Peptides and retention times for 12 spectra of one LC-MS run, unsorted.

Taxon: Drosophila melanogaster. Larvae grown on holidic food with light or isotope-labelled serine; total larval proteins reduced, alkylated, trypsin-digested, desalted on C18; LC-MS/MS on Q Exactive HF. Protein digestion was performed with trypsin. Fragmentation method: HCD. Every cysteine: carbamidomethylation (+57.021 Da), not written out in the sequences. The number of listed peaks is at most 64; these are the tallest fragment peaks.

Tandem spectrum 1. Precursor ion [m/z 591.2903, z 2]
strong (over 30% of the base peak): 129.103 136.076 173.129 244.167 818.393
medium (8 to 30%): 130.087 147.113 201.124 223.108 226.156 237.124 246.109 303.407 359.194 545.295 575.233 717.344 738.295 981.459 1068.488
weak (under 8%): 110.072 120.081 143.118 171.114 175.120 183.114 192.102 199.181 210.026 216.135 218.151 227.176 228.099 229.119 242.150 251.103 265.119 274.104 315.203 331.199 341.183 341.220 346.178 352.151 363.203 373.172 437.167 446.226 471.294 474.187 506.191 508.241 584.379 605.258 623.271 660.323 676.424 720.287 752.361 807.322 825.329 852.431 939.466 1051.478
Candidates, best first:
1. ISYTGDVSDPK, confident
Identified fragments: 147.11 [y1], 244.17 [y2], 359.19 [y3], 446.23 [y4], 545.30 [y5], 660.32 [y6], 717.34 [y7], 818.39 [y8], 981.46 [y9], 1068.49 [y10], 201.12 [b2], 129.10 [y1-H2O], 130.09 [y1-NH3], 226.16 [y2-H2O], 341.18 [y3-H2O], 183.11 [b2-H2O], 346.18 [b3-H2O], 173.13 [a2], 223.11 [int SY-CO], 237.12 [int YT-CO], 251.10 [int SY], 265.12 [int YT], 274.10 [int TGD], 352.15 [int SYT], 373.17 [int TGDV], 437.17 [int YTGD], 136.08 [Imm-Y]
Retention time: 63.2 min

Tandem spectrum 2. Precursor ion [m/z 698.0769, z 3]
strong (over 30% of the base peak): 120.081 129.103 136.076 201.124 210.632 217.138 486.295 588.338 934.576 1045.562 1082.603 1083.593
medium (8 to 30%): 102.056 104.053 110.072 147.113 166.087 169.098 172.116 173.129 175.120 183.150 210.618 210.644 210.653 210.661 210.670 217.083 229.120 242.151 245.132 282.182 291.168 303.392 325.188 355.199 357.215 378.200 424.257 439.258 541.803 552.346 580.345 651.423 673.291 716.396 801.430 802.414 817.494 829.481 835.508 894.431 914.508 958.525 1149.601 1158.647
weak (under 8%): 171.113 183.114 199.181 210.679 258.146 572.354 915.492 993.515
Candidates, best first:
1. VKPQVVPSVLSEIQPLSSGK, confident
Identified fragments: 147.11 [y1], 291.17 [y3], 378.20 [y4], 588.34 [y6], 716.40 [y7], 829.48 [y8], 958.53 [y9], 1045.56 [y10], 1158.65 [y11], 651.42 [b6], 835.51 [b8], 934.58 [b9], 129.10 [y1-H2O], 817.49 [b8-H2O], 325.19 [int PQV], 424.26 [int PQVV], 102.06 [Imm-E]
Retention time: 118.6 min

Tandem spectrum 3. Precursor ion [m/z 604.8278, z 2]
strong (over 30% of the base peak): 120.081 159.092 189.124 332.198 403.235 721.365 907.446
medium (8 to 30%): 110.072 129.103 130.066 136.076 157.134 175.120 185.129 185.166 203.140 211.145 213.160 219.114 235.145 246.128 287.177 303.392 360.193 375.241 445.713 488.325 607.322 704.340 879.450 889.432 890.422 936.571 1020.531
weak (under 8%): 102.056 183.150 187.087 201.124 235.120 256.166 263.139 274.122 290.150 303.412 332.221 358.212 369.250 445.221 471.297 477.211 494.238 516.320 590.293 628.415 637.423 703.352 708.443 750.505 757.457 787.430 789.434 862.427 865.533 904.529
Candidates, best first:
1. QLHDINWIVA, confident
Identified fragments: 189.12 [y2], 494.24 [b4], 607.32 [b5], 721.37 [b6], 907.45 [b7], 1020.53 [b8], 477.21 [b4-NH3], 590.29 [b5-NH3], 703.35 [b6-H2O], 704.34 [b6-NH3], 889.43 [b7-H2O], 890.42 [b7-NH3], 445.22 [b7-H2O^2+], 445.71 [b7-NH3^2+], 879.45 [a7], 110.07 [Imm-H], 159.09 [Imm-W]
Retention time: 116.6 min

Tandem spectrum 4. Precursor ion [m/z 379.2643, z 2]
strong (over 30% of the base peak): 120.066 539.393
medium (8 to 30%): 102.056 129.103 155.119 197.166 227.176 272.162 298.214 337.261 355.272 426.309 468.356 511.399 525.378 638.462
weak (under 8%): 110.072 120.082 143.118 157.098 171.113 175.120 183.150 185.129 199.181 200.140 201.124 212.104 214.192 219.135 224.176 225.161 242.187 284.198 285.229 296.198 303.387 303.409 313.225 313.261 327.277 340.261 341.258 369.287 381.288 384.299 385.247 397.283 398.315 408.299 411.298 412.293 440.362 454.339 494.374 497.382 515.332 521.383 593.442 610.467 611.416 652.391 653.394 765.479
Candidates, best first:
1. KLLIAVT, confident
Identified fragments: 120.07 [y1], 219.14 [y2], 242.19 [b2], 355.27 [b3], 468.36 [b4], 539.39 [b5], 638.46 [b6], 102.06 [y1-H2O], 201.12 [y2-H2O], 272.16 [y3-H2O], 385.25 [y4-H2O], 611.42 [y6-H2O], 224.18 [b2-H2O], 225.16 [b2-NH3], 337.26 [b3-H2O], 521.38 [b5-H2O], 214.19 [a2], 327.28 [a3], 440.36 [a4], 511.40 [a5], 610.47 [a6], 143.12 [int AV-CO], 171.11 [int AV], 185.13 [int IA], 199.18 [int LL-CO], 227.18 [int LL], 284.20 [int IAV], 298.21 [int LIA], 340.26 [int LLI], 397.28 [int LIAV], 411.30 [int LLIA]
Retention time: 89.2 min

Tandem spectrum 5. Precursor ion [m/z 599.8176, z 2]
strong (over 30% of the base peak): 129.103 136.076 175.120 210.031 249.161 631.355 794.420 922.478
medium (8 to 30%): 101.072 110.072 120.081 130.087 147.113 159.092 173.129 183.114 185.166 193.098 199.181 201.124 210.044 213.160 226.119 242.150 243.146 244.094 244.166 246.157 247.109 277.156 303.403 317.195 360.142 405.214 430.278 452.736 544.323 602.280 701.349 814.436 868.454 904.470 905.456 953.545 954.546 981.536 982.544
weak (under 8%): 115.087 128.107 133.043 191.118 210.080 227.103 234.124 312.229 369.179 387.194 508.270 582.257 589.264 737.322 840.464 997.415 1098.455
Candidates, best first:
1. YIQYSNIAAR, confident
Identified fragments: 175.12 [y1], 246.16 [y2], 317.20 [y3], 430.28 [y4], 544.32 [y5], 631.36 [y6], 794.42 [y7], 922.48 [y8], 277.16 [b2], 405.21 [b3], 904.47 [y8-H2O], 905.46 [y8-NH3], 452.74 [y8-H2O^2+], 249.16 [a2], 242.15 [int IQ], 101.07 [Imm-Q], 136.08 [Imm-Y]
Retention time: 76.2 min

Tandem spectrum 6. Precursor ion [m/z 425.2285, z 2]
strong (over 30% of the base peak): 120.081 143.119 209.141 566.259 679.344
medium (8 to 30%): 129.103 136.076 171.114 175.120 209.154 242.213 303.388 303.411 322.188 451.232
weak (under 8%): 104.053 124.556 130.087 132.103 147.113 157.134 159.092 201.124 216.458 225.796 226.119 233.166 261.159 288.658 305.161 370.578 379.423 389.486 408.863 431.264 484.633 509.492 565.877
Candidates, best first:
1. GLLDEFR, confident
Identified fragments: 175.12 [y1], 322.19 [y2], 451.23 [y3], 566.26 [y4], 679.34 [y5], 171.11 [b2], 305.16 [y2-NH3], 143.12 [a2], 120.08 [Imm-F]
Retention time: 108.7 min

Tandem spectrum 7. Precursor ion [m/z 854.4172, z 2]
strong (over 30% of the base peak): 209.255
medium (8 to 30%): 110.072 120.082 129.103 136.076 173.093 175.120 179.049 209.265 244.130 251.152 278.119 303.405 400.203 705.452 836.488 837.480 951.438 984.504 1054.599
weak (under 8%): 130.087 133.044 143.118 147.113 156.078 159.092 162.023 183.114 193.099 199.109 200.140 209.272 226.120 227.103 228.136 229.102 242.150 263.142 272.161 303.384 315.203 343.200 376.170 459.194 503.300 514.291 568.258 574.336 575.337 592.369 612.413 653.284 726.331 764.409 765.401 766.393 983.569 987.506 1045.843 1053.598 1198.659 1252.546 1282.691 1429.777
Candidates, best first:
1. TAAVLDWPQGTFCNK, confident
Identified fragments: 147.11 [y1], 568.26 [y4], 726.33 [y6], 951.44 [y8], 1252.55 [y10], 173.09 [b2], 244.13 [b3], 343.20 [b4], 129.10 [y1-H2O], 130.09 [y1-NH3], 226.12 [b3-H2O], 315.20 [a4], 120.08 [Imm-F], 133.04 [Imm-C(cam)], 159.09 [Imm-W]
Retention time: 112.3 min

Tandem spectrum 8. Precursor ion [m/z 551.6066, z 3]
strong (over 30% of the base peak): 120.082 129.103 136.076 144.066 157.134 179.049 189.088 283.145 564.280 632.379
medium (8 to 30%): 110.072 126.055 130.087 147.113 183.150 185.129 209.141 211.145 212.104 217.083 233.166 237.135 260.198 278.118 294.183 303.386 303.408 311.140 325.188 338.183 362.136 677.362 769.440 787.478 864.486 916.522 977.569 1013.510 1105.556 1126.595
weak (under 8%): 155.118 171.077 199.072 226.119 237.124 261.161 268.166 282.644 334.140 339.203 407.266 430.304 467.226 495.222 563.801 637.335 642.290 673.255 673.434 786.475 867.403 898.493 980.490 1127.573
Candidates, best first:
1. DTYFIDEHPQLFK, confident
Identified fragments: 147.11 [y1], 294.18 [y2], 407.27 [y3], 268.17 [y4^2+], 632.38 [y5], 769.44 [y6], 1013.51 [y8], 1126.60 [y9], 563.80 [y9^2+], 637.34 [y10^2+], 217.08 [b2], 129.10 [y1-H2O], 130.09 [y1-NH3], 199.07 [b2-H2O], 362.14 [b3-H2O], 189.09 [a2], 339.20 [int PQL], 495.22 [int IDEH], 110.07 [Imm-H], 120.08 [Imm-F], 136.08 [Imm-Y]
Retention time: 110.8 min

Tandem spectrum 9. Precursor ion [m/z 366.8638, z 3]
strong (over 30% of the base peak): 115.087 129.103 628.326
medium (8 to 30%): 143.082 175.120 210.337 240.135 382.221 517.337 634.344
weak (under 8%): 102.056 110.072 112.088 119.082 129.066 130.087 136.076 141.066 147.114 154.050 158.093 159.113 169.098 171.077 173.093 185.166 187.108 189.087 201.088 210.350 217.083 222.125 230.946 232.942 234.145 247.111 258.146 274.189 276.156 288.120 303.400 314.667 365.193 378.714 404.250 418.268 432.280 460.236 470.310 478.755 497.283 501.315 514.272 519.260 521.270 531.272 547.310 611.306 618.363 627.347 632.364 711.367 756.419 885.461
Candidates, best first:
1. AAAEKPAGRPM, confident
Identified fragments: 247.11 [y2], 460.24 [y4], 531.27 [y5], 628.33 [y6], 314.67 [y6^2+], 756.42 [y7], 378.71 [y7^2+], 885.46 [y8], 478.76 [y9^2+], 514.27 [y10^2+], 143.08 [b2], 611.31 [y6-NH3], 115.09 [a2], 382.22 [int PAGR], 102.06 [Imm-E], 112.09 [Imm-R-NH3]
Retention time: 41.7 min

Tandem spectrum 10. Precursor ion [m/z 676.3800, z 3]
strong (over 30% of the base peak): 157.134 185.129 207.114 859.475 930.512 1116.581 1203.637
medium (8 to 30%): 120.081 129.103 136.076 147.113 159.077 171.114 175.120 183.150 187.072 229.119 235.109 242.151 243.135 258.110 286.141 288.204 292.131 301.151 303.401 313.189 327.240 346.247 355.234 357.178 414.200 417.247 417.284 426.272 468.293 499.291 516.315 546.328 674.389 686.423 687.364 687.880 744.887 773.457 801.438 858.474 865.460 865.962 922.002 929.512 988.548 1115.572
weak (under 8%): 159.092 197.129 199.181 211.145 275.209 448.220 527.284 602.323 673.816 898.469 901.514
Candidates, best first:
1. ALLGAIDGISQSQVQEAAKK, confident
Identified fragments: 147.11 [y1], 275.21 [y2], 346.25 [y3], 417.28 [y4], 546.33 [y5], 674.39 [y6], 773.46 [y7], 901.51 [y8], 988.55 [y9], 1203.64 [y11], 602.32 [y11^2+], 744.89 [y14^2+], 801.44 [y15^2+], 865.46 [y17^2+], 922.00 [y18^2+], 185.13 [b2], 355.23 [b4], 426.27 [b5], 129.10 [y1-H2O], 157.13 [a2], 327.24 [a4], 171.11 [int LG], 229.12 [int ID], 242.15 [int LGA], 258.11 [int QE], 286.14 [int IDG], 357.18 [int VQE], 865.96 [y17^2+ 13C]
Retention time: 103.0 min

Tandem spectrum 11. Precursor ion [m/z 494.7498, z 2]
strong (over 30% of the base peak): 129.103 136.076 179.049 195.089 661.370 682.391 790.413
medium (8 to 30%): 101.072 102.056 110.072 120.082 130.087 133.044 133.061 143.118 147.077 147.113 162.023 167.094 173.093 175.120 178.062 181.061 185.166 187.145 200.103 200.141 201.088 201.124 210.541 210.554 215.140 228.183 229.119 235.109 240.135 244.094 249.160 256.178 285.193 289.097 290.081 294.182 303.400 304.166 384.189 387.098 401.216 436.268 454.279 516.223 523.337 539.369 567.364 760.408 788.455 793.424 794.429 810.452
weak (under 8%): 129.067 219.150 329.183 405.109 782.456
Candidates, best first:
1. RVPTIDQC, confident
Identified fragments: 179.05 [y1], 256.18 [b2], 454.28 [b4], 567.36 [b5], 682.39 [b6], 810.45 [b7], 289.10 [y2-H2O], 290.08 [y2-NH3], 405.11 [y3-NH3], 436.27 [b4-H2O], 793.42 [b7-NH3], 228.18 [a2], 539.37 [a5], 782.46 [a7], 101.07 [Imm-Q], 133.04 [Imm-C(cam)]
Retention time: 58.4 min

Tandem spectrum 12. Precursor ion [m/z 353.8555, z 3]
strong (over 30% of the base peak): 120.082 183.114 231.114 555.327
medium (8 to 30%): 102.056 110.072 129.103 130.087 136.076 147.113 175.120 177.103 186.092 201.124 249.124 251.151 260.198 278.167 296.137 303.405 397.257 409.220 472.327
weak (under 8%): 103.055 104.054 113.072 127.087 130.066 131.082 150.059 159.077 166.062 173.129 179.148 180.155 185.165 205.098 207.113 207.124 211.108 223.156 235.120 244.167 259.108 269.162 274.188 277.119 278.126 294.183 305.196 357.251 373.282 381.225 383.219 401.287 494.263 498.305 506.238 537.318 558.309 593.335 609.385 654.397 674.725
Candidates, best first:
1. EFEVGTHLK, confident
Identified fragments: 147.11 [y1], 260.20 [y2], 397.26 [y3], 498.31 [y4], 555.33 [y5], 278.17 [y5^2+], 654.40 [y6], 277.12 [b2], 129.10 [y1-H2O], 130.09 [y1-NH3], 537.32 [y5-H2O], 269.16 [y5-H2O^2+], 383.22 [y7-H2O^2+], 259.11 [b2-H2O], 102.06 [a1], 249.12 [a2], 131.08 [int GT-CO], 159.08 [int GT], 223.16 [int HL-CO], 251.15 [int HL], 278.13 [int GTH-H2O], 296.14 [int GTH], 409.22 [int GTHL], 110.07 [Imm-H], 120.08 [Imm-F]
Retention time: 69.3 min